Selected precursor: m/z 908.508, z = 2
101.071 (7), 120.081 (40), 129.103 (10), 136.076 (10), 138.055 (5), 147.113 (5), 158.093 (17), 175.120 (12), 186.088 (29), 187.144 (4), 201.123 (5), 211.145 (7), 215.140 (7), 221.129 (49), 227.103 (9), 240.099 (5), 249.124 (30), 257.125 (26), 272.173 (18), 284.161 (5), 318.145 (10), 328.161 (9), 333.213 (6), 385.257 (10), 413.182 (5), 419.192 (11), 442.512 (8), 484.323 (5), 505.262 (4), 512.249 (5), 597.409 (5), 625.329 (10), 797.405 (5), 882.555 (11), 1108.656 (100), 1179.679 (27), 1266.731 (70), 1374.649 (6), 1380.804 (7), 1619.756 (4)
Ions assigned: 175.12: y1 +R; 272.17: y2 +P; 385.26: y3 +I; 484.32: y4 +V; 597.41: y5 +I; 882.56: y7 +WV; 1108.66: y9 +PE; 1179.68: y10 +A; 1266.73: y11 +S; 249.12: b2 +TF; 158.09: y1-17; 318.15: b3-18; 419.19: b4-18; 221.13: a2; 187.14: int(TL-28); 201.12: int(LS); 211.15: int(IP); 215.14: int(TL); 227.10: int(PE); 413.18: int(PEW); 512.25: int(PEWV); 120.08: immonium F
Call: TFSTLSAPEWVIVIPR
Confidence: 0.99
Other contenders: none found
PTMs: none; Calculated mass: 1814.9931 Da; Cleavages seen: 10 of 15; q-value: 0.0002; Protein: GDP-mannose pyrophosphatase (HMPREF9195_01442, A0AA87NRD6); Residues whose order the peaks leave open: T1-F2, S3-L5, P8-E9, W10-V11

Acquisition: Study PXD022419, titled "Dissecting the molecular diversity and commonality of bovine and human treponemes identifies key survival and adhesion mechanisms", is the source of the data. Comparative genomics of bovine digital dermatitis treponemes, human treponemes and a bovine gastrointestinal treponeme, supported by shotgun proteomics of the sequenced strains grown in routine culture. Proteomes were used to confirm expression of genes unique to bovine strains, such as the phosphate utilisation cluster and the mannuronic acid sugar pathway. The sample: organism: Treponema sp. T19; material: cell pellet. The digest was prepared with trypsin. Spectra were acquired on Q Exactive.